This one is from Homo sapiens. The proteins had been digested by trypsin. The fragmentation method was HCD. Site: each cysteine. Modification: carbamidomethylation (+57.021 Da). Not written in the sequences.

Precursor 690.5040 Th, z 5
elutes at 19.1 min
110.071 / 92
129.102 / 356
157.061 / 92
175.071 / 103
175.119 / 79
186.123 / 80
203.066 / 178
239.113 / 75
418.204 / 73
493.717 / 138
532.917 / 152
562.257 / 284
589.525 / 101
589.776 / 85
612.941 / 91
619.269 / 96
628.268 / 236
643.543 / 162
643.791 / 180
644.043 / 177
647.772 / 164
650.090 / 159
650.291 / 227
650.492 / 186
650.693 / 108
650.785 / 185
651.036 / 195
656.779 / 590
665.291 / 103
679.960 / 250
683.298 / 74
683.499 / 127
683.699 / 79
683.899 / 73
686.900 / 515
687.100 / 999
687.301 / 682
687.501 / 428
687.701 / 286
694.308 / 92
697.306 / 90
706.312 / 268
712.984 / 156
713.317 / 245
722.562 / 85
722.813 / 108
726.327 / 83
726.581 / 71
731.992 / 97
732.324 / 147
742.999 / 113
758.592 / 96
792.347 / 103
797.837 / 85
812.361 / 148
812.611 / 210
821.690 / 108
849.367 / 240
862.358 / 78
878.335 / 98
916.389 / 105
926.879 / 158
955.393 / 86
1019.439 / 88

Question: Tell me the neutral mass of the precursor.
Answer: M = (m/z − 1.00728) × 5 = 3447.484 Da.

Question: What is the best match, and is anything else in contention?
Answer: SDSEEKSDSEKKEDEEGKVGPGN(deam)HGTEGSGGER (confidence 99%)

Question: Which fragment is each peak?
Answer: y1+ at 175.12, y4+ at 418.20, y6+ at 562.26, y8+ at 792.35, y9+ at 849.37, y10++ at 493.72, y13++ at 628.27, y14++ at 656.78, y15++ at 706.31, y17+++ at 532.92, y22+++ at 743.00, y31^5 at 650.09, b2+ at 203.07, b8+ at 878.34, b14++ at 797.84, b15++ at 862.36, b16++ at 926.88, b17++ at 955.39, b18++ at 1019.44, b18+++ at 679.96, b19+++ at 712.98, b20+++ at 731.99, b23+++ at 821.69, y14-H2O++ at 647.77, y15-H2O++ at 697.31, a2+ at 175.07, precursor-H2O^5 at 686.90, precursor-NH3^5 at 687.10, internal GK at 186.12, Imm-H at 110.07, y31^5 isotope at 650.29, y31^5 2nd isotope at 650.49, y31^5 3rd isotope at 650.69, precursor-NH3^5 isotope at 687.30, precursor-NH3^5 2nd isotope at 687.50, precursor-NH3^5 3rd isotope at 687.70, b19+++ isotope at 713.32, b20+++ isotope at 732.32